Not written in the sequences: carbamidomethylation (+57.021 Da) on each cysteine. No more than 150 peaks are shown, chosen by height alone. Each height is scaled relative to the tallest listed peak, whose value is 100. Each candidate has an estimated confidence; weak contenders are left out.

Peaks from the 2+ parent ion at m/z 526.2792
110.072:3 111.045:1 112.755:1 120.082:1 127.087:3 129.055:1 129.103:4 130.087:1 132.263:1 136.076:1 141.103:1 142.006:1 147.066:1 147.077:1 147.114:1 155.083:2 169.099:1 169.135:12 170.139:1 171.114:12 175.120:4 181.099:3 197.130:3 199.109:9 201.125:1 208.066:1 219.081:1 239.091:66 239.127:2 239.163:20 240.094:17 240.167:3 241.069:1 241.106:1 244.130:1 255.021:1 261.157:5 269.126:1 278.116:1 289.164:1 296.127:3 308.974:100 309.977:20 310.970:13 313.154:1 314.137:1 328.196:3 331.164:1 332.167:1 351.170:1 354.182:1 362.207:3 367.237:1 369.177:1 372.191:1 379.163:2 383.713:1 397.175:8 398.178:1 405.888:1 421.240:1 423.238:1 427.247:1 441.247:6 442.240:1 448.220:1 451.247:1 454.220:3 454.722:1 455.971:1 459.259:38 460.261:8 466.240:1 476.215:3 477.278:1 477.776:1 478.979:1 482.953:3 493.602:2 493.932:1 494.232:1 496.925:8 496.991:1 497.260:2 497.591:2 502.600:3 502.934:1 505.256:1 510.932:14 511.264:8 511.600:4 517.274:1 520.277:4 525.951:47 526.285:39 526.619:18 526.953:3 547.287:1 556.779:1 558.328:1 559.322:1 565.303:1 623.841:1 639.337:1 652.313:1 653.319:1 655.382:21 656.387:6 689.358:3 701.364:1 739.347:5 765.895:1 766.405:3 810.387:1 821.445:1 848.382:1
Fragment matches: y1 +K (147.114), y2 +N (261.157), y3 +T (362.207), y4 +P (459.259), y5 +V (558.328), y6 +P (655.382), y6²⁺ (328.196), y8²⁺ +PT (427.247), b3 +[Gln->pyro-Glu]-QSP (296.127), b4 +T (397.175), b5 +P (494.232), y1-H2O (129.103), y1-NH3 (130.087), y2-NH3 (244.130), y4-H2O (441.247), b3-H2O (278.116), b4-H2O (379.163), b5-H2O (476.215), a4 (369.177), precursor-H2O²⁺ (517.274), int. PTN (313.154), b4 13C (398.178), y4 13C (460.261), y6 13C (656.387)
Shortlist:
  [Gln->pyro-Glu]-QSPTPVPTNK (99%)
Mods: cyclisation to pyroglutamate on the N-terminus
Elemental formula: C46H74N12O16
Matched intensity: 19%
Protein match: Centrosomal protein of 290 kDa (CEP290, O15078)
Position in protein: 1609-1618
Protein's organism: Homo sapiens
Neutral mass: 1050.544 Da
Residues the ladder does not order: Q1-S2

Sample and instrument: Species of origin: Homo sapiens. For digestion, trypsin was used. The method of fragmentation was HCD.